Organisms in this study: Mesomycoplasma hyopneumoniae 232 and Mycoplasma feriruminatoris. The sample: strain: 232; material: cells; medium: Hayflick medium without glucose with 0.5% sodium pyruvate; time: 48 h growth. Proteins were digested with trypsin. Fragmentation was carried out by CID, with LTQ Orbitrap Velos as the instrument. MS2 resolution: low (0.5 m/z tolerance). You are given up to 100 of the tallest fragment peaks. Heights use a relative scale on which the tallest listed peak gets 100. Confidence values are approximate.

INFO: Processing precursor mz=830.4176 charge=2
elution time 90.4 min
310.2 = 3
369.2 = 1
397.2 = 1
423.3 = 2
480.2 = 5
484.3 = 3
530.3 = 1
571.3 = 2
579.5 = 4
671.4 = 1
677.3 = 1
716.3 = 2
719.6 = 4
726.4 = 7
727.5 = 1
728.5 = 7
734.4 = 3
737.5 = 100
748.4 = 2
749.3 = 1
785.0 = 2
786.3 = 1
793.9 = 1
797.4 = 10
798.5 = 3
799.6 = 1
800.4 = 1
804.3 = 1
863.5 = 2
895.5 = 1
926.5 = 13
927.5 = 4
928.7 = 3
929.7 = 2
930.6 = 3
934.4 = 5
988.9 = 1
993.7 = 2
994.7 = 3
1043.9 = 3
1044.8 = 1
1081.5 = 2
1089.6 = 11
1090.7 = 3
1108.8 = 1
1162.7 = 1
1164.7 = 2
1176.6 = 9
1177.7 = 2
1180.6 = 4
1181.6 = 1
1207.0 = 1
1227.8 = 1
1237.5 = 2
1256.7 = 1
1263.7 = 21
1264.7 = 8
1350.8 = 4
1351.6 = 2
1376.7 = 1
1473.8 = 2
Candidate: GEPISSYEAFVGIYK
Conf.: confident
Molecular formula: C78H114N16O24 | Monoisotopic mass: 1658.8192 Da | Mass error: +0.9 ppm | Share of listed intensity explained: 81% | Backbone bonds with an ion: 11 of 14 | Source protein: Oligopeptidase F (pepF, Q600D5) | Residues: 476-490 | Precursor neutral mass: 1658.821 Da | Residues the ladder does not order: G1-E2, P3-I4, Y14-K15
Peak labels:
737.5: y13++
1263.7: y11
926.5: y8
1089.6: y9
797.4: y7
1176.6: y10
1264.7: y11 M+1
726.4: y6
728.5: y13-H2O++
480.2: y4
934.4: b9
1180.6: b11
579.5: y5
1350.8: b13
927.5: y8 M+1
310.2: y2
734.4: b7
798.5: y7 M+1
484.3: b5
1090.7: y9 M+1
423.3: y3
1177.7: y10 M+1
863.5: b8
1081.5: b10
1351.6: b13 M+1
1181.6: b11 M+1
727.5: y6 M+1